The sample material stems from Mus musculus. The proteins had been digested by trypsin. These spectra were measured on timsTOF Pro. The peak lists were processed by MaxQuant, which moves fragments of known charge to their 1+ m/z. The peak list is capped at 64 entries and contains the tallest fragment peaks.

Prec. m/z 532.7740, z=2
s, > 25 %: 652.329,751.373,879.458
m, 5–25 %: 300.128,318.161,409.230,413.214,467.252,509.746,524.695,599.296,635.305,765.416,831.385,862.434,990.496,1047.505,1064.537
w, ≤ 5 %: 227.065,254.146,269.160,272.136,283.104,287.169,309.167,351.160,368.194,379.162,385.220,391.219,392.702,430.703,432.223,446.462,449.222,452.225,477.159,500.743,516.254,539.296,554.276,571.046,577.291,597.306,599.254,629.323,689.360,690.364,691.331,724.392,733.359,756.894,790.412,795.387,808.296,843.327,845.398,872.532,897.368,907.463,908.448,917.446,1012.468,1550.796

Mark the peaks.
409.230 [y3 +PHR], 652.329 [y5 +WG], 765.416 [y6 +L], 879.458 [y7 +N], 300.128 [b3 +GQN], 413.214 [b4 +L], 599.296 [b5 +W], 391.219 [y3-18], 449.222 [y4-17], 635.305 [y5-17], 318.161 [y5-17(2+)], 862.434 [y7-17], 990.496 [y8-17], 283.104 [b3-17], 272.136 [a3], 385.220 [a4], 1064.537 [precursor]

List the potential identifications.
GQNLWGPHR (99%)

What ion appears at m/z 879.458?
The signal at m/z 879.458 is annotated y7: the last 7 residues (NLWGPHR), charge 1+.

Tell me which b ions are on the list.
b3, b4 and b5.

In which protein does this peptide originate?
Protein RCC2 (Rcc2, Q8BK67), residues 131 to 139.

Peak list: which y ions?
y3, y5, y6 and y7.